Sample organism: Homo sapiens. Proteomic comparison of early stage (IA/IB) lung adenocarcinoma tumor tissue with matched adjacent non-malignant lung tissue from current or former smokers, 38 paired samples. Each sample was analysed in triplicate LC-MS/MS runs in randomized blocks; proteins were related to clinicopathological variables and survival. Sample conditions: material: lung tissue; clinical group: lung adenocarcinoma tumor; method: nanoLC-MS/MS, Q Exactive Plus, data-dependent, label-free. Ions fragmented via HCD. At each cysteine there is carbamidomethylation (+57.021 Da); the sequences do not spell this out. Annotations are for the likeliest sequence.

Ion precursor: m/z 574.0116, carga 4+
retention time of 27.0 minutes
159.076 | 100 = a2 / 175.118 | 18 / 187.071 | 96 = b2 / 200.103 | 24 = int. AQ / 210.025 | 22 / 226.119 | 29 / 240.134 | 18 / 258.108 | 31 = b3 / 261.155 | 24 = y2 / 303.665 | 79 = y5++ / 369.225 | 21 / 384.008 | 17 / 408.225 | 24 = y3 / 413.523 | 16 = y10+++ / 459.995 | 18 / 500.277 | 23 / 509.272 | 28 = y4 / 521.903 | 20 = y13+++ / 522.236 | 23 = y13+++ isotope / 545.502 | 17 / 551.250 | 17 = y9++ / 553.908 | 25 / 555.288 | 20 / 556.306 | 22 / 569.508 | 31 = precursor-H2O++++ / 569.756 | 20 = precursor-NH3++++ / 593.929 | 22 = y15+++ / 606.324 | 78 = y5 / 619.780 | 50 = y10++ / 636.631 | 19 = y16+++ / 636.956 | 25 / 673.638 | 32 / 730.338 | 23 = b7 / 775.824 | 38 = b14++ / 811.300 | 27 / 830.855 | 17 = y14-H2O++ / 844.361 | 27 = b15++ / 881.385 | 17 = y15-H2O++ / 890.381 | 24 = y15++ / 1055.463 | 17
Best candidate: DAAQKTDTSHHDQDHPTFNK (prob. 0.99)
PTMs: none
Monoisotopic mass: 2292.0155 Da
Protein: Alpha-1-antitrypsin (SERPINA1, P01009)
Residues: 30-49
Stretches of unproven order: D1-A2, T6-D7, T8-H10, D12-D14, N19-K20